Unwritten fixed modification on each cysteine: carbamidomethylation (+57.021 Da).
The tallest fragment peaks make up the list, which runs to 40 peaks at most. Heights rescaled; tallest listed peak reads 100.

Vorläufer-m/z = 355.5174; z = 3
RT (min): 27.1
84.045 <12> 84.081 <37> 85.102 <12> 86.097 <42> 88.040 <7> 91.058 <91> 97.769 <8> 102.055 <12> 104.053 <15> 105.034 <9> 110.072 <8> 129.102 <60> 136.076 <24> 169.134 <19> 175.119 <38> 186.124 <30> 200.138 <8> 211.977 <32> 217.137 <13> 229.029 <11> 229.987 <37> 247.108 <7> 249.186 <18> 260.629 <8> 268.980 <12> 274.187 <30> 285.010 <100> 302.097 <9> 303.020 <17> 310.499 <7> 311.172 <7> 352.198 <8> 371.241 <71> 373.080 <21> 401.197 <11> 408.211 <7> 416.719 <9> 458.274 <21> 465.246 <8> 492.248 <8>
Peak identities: [(84.045, "immonium E-H2O"), (84.081, "immonium K-NH3"), (88.040, "immonium D"), (102.055, "immonium E"), (136.076, "immonium Y"), (175.119, "y1"), (186.124, "y3 2+"), (200.138, "b2"), (274.187, "y2"), (311.172, "b3-H2O"), (371.241, "y3"), (458.274, "y4"), (492.248, "b4")]
Match: AKEYDSPVR (0.99)
Modified residues: none; Elemental formula: C46H73N13O16; Theoretical neutral mass: 1063.5298 Da; Error: +0.5 ppm; Matched intensity: 34%; Cleavages seen: 6 of 8; Observed mass: 1063.530 Da

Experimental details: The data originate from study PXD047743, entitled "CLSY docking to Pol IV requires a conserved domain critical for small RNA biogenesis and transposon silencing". Organism: Arabidopsis thaliana. Flower tissue immunoprecipitation, methanol/ammonium acetate precipitation, reduction, alkylation, trypsin digestion; Easy-nanoLC-1000 coupled to Q-Exactive Plus, data-dependent acquisition, 160 min gradient. Sample conditions: material: flowers, immunoprecipitated. Proteins were subjected to digestion with trypsin.